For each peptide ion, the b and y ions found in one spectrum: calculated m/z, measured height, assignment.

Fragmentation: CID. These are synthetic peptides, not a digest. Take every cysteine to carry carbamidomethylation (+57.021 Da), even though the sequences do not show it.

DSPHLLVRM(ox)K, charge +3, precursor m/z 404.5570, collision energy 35
"147.1128","6" "y_1"|"203.0663","129" "b_2"|"219.0926","3" "b_4²⁺"|"275.1625","15" "y_4²⁺"
"275.6346","15" "b_5²⁺"|"294.1482","3" "y_2"|"300.1190","4" "b_3"|"331.7045","24" "y_5²⁺"
"332.1767","13" "b_6²⁺"|"381.7109","3" "b_7²⁺"|"388.2466","61" "y_6²⁺"|"437.1779","8" "b_4"
"450.2493","16" "y_3"|"456.7760","145" "y_7²⁺"|"459.7614","2" "b_8²⁺"|"505.3024","1000" "y_8²⁺"
"533.2791","106" "b_9²⁺"|"548.8184","18" "y_9²⁺"|"549.3177","35" "y_4"|"550.2620","15" "b_5"
"662.4018","13" "y_5"|"663.3461","8" "b_6"|"762.4145","1" "b_7"|"775.4858","18" "y_6"
"1009.5975","1" "y_8"

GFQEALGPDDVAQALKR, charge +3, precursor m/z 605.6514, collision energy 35
"205.0972","15" "b_2"|"244.1712","1" "y_4²⁺"|"308.2005","1" "y_5²⁺"|"333.1557","20" "b_3"
"393.2532","3" "y_7²⁺"|"416.2980","2" "y_3"|"450.7667","3" "y_8²⁺"|"462.1983","30" "b_4"
"487.3351","2" "y_4"|"508.2802","1" "y_9²⁺"|"533.2354","95" "b_5"|"556.8066","137" "y_10²⁺"
"585.3173","1000" "y_11²⁺"|"615.3937","2" "y_5"|"641.8593","377" "y_12²⁺"|"646.3195","242" "b_6"
"677.3779","184" "y_13²⁺"|"686.4308","6" "y_6"|"703.3409","34" "b_7"|"741.8992","278" "y_14²⁺"
"785.4992","7" "y_7"|"805.9285","146" "y_15²⁺"|"820.9175","1" "b_16²⁺"|"900.5261","1" "y_8"
"915.4207","1" "b_9"|"1015.5531","1" "y_9"|"1112.6058","1" "y_10"|"1129.5160","1" "b_11"

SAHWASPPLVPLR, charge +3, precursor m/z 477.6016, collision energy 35
"144.6051","1" "y_2²⁺"|"148.5713","1" "b_3²⁺"|"159.0764","6" "b_2"|"175.1190","10" "y_1"
"193.1315","58" "y_3²⁺"|"242.6657","44" "y_4²⁺"|"277.1295","3" "b_5²⁺"|"288.2030","18" "y_2"
"296.1353","6" "b_3"|"299.2078","1" "y_5²⁺"|"320.6455","8" "b_6²⁺"|"347.7342","83" "y_6²⁺"
"369.1719","510" "b_7²⁺"|"385.2558","705" "y_3"|"396.2605","1000" "y_7²⁺"|"417.6983","409" "b_8²⁺"
"439.7766","56" "y_8²⁺"|"482.2146","6" "b_4"|"484.3242","259" "y_4"|"553.2518","35" "b_5"
"568.3348","8" "y_10²⁺"|"572.3009","9" "b_11²⁺"|"597.4083","180" "y_5"|"628.8430","3" "b_12²⁺"
"636.8642","5" "y_11²⁺"|"640.2838","492" "b_6"|"672.3828","1" "y_12²⁺"|"694.4610","394" "y_6"
"737.3365","23" "b_7"|"791.5138","17" "y_7"|"834.3893","1" "b_8"|"878.5458","1" "y_8"
"947.4734","88" "b_9"|"949.5829","5" "y_9"|"1046.5417","26" "b_10"

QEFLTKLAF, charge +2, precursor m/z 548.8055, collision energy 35
"166.0863","229" "y_1"|"237.1234","194" "y_2"|"258.1085","136" "b_2"|"290.1787","1" "y_5²⁺"
"346.7207","9" "y_6²⁺"|"350.2074","59" "y_3"|"374.2054","4" "b_6²⁺"|"405.1768","101" "b_3"
"420.2549","134" "y_7²⁺"|"430.7475","24" "b_7²⁺"|"466.2660","355" "b_8²⁺"|"478.3024","671" "y_4"
"518.2609","77" "b_4"|"579.3501","1000" "y_5"|"619.3086","72" "b_5"|"692.4341","298" "y_6"
"747.4036","46" "b_6"|"839.5026","413" "y_7"|"860.4876","106" "b_7"|"931.5247","241" "b_8"
"968.5452","9" "y_8"

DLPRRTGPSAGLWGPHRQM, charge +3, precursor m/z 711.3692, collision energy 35
"217.6126","3" "y_3²⁺"|"229.1183","24" "b_2"|"241.6397","11" "b_4²⁺"|"278.1169","33" "y_2"
"286.1421","62" "y_4²⁺"|"319.6903","26" "b_5²⁺"|"326.1711","22" "b_3"|"334.6685","109" "y_5²⁺"
"363.1792","90" "y_6²⁺"|"370.2141","50" "b_6²⁺"|"398.7249","56" "b_7²⁺"|"434.2180","164" "y_3"
"447.2512","86" "b_8²⁺"|"456.2189","198" "y_7²⁺"|"482.2722","68" "b_4"|"490.7672","81" "b_9²⁺"
"512.7609","119" "y_8²⁺"|"526.2858","137" "b_10²⁺"|"541.2716","210" "y_9²⁺"|"571.2769","177" "y_4"
"611.3386","159" "b_12²⁺"|"668.3297","1000" "y_5"|"668.8326","1000" "y_12²⁺"|"697.3433","158" "y_13²⁺"
"704.3782","40" "b_13²⁺"|"725.3511","681" "y_6"|"732.8890","366" "b_14²⁺"|"739.4210","74" "b_6"
"781.4153","107" "b_15²⁺"|"796.4424","25" "b_7"|"825.9177","195" "y_15²⁺"|"849.9448","307" "b_16²⁺"
"893.4952","26" "b_8"|"911.4305","550" "y_7"|"927.9954","37" "b_17²⁺"|"952.4946","55" "y_17²⁺"
"980.5272","24" "b_9"|"992.0247","9" "b_18²⁺"|"1024.5145","87" "y_8"|"1051.5643","7" "b_10"
"1081.5360","177" "y_9"|"1108.5858","14" "b_11"|"1152.5731","74" "y_10"|"1221.6698","15" "b_12"
"1239.6051","26" "y_11"|"1336.6580","26" "y_12"|"1393.6793","45" "y_13"|"1407.7491","5" "b_13"
"1464.7706","1" "b_14"|"1494.7271","30" "y_14"|"1698.8823","1" "b_16"